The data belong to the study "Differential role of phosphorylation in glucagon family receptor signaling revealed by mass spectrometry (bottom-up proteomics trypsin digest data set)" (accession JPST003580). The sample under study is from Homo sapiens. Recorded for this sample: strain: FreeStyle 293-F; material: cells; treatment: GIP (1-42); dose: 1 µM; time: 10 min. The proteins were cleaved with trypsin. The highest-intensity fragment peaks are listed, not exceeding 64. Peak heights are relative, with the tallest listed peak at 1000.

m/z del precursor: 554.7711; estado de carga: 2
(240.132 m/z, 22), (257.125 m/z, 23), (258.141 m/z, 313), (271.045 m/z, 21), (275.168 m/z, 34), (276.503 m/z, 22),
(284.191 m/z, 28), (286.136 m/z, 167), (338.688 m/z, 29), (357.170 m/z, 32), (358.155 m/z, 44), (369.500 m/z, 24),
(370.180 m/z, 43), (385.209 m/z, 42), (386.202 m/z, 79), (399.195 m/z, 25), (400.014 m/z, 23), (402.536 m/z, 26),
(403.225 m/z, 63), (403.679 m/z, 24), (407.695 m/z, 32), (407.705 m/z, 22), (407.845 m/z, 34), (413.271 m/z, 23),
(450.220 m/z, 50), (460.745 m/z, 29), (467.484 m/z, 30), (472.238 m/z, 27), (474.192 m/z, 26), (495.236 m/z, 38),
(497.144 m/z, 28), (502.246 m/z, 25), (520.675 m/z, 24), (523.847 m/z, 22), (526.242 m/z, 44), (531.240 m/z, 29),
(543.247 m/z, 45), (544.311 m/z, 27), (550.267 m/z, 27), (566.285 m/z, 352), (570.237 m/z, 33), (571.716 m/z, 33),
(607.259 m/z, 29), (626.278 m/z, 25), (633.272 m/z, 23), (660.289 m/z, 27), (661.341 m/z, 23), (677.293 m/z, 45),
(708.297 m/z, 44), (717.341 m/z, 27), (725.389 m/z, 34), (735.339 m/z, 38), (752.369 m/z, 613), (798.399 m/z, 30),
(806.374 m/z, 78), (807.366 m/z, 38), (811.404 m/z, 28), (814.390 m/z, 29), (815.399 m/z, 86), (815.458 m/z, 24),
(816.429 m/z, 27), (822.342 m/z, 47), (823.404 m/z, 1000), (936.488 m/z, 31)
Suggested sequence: not identified
Observed mass: 1107.528 Da